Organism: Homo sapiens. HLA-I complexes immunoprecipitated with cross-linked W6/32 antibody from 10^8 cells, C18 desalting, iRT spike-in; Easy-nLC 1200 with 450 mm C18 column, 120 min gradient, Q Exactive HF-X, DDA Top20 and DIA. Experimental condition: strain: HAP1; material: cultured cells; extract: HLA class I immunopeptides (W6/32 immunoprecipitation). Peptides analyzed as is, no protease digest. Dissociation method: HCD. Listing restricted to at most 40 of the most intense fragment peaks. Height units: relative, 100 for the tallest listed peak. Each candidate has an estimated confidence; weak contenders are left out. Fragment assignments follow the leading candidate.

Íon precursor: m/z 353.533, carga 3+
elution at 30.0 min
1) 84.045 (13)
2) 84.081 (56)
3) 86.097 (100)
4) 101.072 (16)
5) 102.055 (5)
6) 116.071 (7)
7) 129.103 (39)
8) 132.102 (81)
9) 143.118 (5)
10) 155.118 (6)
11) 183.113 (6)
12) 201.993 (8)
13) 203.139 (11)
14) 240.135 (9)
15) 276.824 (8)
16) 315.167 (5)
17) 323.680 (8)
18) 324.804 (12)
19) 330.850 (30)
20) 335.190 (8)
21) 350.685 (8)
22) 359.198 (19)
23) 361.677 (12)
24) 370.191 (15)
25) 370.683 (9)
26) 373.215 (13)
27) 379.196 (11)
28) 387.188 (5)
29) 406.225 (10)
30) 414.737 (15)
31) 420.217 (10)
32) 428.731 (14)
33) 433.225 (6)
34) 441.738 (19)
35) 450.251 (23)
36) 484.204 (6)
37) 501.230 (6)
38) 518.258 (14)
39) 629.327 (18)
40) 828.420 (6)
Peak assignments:
- 132.102: y1
- 203.139: y2
- 387.188: b3
- 501.230: b4
- 629.327: b5
- 315.167: b5++
- 379.196: b6++
- 428.731: b7++
- 240.135: b2-H2O
- 484.204: b4-NH3
- 370.191: b6-H2O++
- 370.683: b6-NH3++
- 420.217: b7-NH3++
- 84.045: imm. E-H2O
- 84.081: imm. K-NH3
- 86.097: imm. L/I
- 101.072: imm. Q
- 102.055: imm. E
Sequence: KEENKQVAL (prob. 0.99)
PTMs: none
Calculated monoisotopic mass: 1057.5768 Da
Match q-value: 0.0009
Protein: DNA topoisomerase I, mitochondrial (TOP1MT, Q969P6)
Position in protein: 544-552
Residues whose order the peaks leave open: K1-E3